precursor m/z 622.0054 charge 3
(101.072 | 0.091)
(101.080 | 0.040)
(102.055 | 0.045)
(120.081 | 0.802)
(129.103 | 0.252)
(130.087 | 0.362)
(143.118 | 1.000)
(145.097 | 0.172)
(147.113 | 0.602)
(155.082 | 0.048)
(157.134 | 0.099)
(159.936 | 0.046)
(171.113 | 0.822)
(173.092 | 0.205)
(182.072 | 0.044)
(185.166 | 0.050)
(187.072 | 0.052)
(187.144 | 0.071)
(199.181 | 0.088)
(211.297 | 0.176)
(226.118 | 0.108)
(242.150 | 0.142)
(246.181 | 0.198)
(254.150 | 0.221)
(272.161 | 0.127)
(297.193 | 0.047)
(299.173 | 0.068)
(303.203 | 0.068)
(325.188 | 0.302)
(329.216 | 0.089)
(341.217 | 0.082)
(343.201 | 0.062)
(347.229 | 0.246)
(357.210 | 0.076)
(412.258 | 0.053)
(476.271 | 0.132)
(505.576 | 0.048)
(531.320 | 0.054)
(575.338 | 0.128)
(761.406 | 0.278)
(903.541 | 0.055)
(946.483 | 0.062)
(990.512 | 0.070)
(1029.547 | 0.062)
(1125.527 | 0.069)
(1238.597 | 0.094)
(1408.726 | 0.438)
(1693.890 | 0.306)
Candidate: VATAIGLLGGDIGEVETVK with a sodium ion in place of a proton (+21.982 Da); the site is not settled, 0.90
Protein: NAD-dependent malic enzyme 1 (mleA, P54572)
Location: 24-42
Observed mass: 1862.994 Da
Ions assigned: 147.113 y1+, 246.181 y2+, 347.229 y3+, 476.271 y4+, 575.338 y5+, 761.406 y7+, 1125.527 y11+, 1408.726 y14+, 1693.890 y17+, 171.113 b2+, 272.161 b3+, 343.201 b4+, 990.512 b11+, 129.103 y1-H2O+, 130.087 y1-NH3+, 329.216 y3-H2O+, 254.150 b3-H2O+, 325.188 b4-H2O+, 143.118 a2+, 145.097 internal AT-CO, 155.082 internal AT-H2O, 173.092 internal AT, 187.072 internal GE, 242.150 internal AIG, 341.217 internal GLLG, 102.055 Imm-E

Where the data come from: The specimen is from Bacillus subtilis subsp. subtilis str. 168. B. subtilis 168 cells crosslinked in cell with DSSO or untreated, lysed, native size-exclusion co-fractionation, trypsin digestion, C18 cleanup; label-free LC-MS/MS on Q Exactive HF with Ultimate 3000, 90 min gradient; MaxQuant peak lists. The peptides result from digestion with trypsin.